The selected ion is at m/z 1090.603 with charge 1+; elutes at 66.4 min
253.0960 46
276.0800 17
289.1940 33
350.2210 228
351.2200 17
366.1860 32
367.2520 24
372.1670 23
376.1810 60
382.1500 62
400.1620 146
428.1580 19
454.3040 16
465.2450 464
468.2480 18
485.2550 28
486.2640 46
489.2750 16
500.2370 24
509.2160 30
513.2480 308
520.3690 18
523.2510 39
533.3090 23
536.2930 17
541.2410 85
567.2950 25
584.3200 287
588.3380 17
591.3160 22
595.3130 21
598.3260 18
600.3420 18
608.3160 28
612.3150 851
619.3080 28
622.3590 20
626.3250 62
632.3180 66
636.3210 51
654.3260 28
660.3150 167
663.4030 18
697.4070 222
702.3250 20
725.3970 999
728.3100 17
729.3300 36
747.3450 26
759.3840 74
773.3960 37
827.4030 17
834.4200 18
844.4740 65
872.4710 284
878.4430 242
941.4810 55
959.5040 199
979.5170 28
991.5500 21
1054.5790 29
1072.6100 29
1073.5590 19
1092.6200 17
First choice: VIHDFLFSL
Match confidence: near certain, 99%
Modifications: none | Molecular formula: C54H79N11O13 | Calculated monoisotopic mass: 1089.5859 Da | Explained intensity: 74% | Bonds covered: 7 of 8 | From protein: FAS-associated factor 2 (FAF2, Q96CS3) | Protein positions: 386-394 | Measured neutral mass: 1089.596 Da | Stretches of unproven order: V1-I2
Annotated peaks: [(253.0960, "HD internal"), (350.2210, "b3"), (351.2200, "b3 M+1"), (400.1620, "HDF internal"), (465.2450, "b4"), (513.2480, "IHDF internal"), (523.2510, "DFLF internal"), (584.3200, "a5"), (612.3150, "b5"), (697.4070, "a6"), (725.3970, "b6"), (844.4740, "a7"), (872.4710, "b7"), (878.4430, "y7"), (941.4810, "b8-H2O"), (959.5040, "b8"), (1073.5590, "precursor-NH3")]

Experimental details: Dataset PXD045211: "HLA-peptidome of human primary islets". Sample source (organism): Homo sapiens. The sample: material: pancreatic islets; clinical group: non-diabetic donor; treatment: none (untreated); extract: HLA class I-bound peptides (W6/32 immunoprecipitation). Peptides analyzed as is, no protease digest. Measured on timsTOF SCP.